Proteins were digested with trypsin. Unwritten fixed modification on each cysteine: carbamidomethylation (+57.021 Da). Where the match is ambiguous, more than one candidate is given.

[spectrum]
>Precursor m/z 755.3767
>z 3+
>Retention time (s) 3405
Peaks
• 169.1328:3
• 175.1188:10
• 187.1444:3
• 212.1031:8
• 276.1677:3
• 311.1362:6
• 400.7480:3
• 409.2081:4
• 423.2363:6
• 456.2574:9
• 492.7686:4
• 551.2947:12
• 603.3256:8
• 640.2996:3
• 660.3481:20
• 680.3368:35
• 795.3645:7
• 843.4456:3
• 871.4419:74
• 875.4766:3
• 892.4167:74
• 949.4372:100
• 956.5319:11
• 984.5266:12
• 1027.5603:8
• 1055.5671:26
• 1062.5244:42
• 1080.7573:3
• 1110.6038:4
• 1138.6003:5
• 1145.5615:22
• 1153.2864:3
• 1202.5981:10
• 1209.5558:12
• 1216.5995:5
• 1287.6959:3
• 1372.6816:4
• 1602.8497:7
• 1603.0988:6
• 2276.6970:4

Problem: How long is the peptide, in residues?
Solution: The peptide has 20 residues.

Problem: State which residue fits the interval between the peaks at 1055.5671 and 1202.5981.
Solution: A gap of 147.0310 fits methionine (M) with oxidation, residue mass 147.0354.

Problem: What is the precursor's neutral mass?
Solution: (m/z − 1.00728) × 3 = 2263.108 Da.

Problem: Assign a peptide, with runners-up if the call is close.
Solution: ARVEFGPNLAM(ox)LGPDEQFTR
Confidence: 0.99

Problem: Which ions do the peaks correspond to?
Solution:
  175.1188 y1
  212.1031 internal PN
  276.1677 y2
  423.2363 y3
  456.2574 b4
  492.7686 b9++
  551.2947 y4
  603.3256 b5
  660.3481 b6
  680.3368 y5
  795.3645 y6
  843.4456 a8
  871.4419 b8
  892.4167 y7
  949.4372 y8
  956.5319 a9
  984.5266 b9
  1055.5671 b10
  1062.5244 y9
  1138.6003 b11-CH4SO
  1145.5615 y10-CH4SO
  1202.5981 b11
  1209.5558 y10
  1216.5995 y11-CH4SO

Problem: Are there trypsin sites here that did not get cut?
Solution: 1, after R2.